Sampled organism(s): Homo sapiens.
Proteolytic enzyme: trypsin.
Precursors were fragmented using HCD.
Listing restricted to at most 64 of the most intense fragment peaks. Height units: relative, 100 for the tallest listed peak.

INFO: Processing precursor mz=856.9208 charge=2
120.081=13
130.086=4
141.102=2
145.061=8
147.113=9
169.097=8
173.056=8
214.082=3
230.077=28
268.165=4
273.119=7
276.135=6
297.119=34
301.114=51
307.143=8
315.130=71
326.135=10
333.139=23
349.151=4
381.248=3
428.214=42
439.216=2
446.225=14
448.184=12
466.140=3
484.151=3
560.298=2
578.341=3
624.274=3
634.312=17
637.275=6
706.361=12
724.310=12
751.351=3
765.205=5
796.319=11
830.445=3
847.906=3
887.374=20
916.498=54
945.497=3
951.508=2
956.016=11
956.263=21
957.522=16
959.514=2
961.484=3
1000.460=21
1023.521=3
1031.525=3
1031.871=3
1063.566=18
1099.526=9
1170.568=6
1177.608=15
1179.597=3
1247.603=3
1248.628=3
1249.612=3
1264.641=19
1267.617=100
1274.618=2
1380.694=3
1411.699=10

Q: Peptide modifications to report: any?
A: Yes. The peptide carries the following: carbamylation on the N-terminus, carbamidomethylation on C11 and carbamidomethylation on C14.

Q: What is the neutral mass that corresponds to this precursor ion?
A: 1711.827 Da, obtained as 2 × (m/z − 1.00728).

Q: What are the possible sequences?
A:
* (carb)-TSTLPAVLYSC(cam)GIC(cam)K - 0.99

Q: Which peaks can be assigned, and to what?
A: 147.113 y_1; 307.143 y_2; 637.275 y_5; 724.310 y_6; 887.374 y_7; 1000.460 y_8; 1099.526 y_9; 1170.568 y_10; 1267.617 y_11; 634.312 y_11 2+; 1380.694 y_12; 145.061 b_1; 333.139 b_3; 446.225 b_4; 130.086 y_1-NH3; 1249.612 y_11-H2O; 214.082 b_2-H2O; 315.130 b_3-H2O; 428.214 b_4-H2O; 141.102 int(PA-CO); 169.097 int(PA); 268.165 int(PAV); 381.248 int(LPAV)

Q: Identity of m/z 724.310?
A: The peak at m/z 724.310 comes from y_6, that is, the last 6 residues (SCGICK), charge 1+.

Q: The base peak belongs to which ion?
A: The signal at m/z 1267.617 is annotated y_11: the last 11 residues (PAVLYSCGICK), charge 1+.